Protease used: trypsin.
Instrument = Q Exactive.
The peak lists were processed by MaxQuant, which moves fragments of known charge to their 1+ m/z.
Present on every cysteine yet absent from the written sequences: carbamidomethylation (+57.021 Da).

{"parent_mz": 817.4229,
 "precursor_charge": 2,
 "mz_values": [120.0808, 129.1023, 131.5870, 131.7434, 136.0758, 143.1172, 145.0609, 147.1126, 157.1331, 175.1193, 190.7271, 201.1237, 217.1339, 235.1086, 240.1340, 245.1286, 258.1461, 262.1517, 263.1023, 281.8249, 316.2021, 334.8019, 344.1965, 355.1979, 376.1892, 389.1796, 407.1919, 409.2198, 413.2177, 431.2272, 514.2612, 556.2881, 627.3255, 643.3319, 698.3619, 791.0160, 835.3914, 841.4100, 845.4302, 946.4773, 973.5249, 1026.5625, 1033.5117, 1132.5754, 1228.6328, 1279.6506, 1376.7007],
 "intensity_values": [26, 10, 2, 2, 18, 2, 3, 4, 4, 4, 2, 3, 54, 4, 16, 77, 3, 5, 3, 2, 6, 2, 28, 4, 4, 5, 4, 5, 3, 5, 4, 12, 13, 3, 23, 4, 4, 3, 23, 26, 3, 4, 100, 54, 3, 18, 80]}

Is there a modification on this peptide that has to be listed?
Modified: yes (carbamylation on the N-terminus).

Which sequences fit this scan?
(+43.01)-TIPFVSTFAAFFSR
Match confidence: strong, 90%

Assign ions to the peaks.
[(120.0808, "Imm-F"), (145.0609, "b_1"), (175.1193, "y_1"), (217.1339, "PF-CO internal"), (235.1086, "FS internal"), (240.1340, "b_2-H2O"), (245.1286, "PF internal"), (258.1461, "b_2"), (262.1517, "y_2"), (344.1965, "PFV internal"), (355.1979, "b_3"), (407.1919, "STFA internal"), (409.2198, "y_3"), (431.2272, "PFVS internal"), (556.2881, "y_4"), (627.3255, "y_5"), (698.3619, "y_6"), (845.4302, "y_7"), (946.4773, "y_8"), (1033.5117, "y_9"), (1132.5754, "y_10"), (1279.6506, "y_11"), (1376.7007, "y_12")]

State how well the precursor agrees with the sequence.
The mass error is +0.7 ppm, as the calculated m/z is 817.4223.

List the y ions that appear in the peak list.
y1, y2, y3, y4, y5, y6, y7, y8, y9, y10, y11 and y12.

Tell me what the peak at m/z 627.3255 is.
m/z 627.3255 is y_5: the last 5 residues (AFFSR), charge 1+.

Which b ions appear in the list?
b1, b2 and b3.